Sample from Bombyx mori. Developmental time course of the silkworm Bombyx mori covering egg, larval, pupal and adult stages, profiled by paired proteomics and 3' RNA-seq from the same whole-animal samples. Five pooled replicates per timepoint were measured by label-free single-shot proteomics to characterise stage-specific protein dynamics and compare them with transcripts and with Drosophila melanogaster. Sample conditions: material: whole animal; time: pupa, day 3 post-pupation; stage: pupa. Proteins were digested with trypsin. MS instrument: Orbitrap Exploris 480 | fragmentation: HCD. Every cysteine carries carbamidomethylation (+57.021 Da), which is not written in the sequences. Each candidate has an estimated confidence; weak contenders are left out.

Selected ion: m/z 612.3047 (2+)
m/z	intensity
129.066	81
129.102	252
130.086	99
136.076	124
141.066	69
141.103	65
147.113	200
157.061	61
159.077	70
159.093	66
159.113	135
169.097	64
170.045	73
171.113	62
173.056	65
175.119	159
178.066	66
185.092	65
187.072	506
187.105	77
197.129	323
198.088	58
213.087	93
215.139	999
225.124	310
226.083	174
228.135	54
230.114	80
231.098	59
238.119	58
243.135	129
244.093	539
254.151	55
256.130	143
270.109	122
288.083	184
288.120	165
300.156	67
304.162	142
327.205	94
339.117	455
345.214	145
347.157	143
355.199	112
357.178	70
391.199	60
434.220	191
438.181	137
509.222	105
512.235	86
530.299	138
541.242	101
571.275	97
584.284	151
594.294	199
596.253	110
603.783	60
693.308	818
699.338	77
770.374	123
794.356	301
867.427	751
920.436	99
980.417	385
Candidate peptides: {"[+42.0106]-SNLPAQAMGHR": "likely"}
Ion assignments:
m/z 175.119: y_1+
m/z 226.083: b_2-H2O+
m/z 244.093: b_2+
m/z 357.178: b_3+
m/z 434.220: y_8++
m/z 571.275: y_5+
m/z 699.338: y_6+
m/z 770.374: y_7+
m/z 867.427: y_8+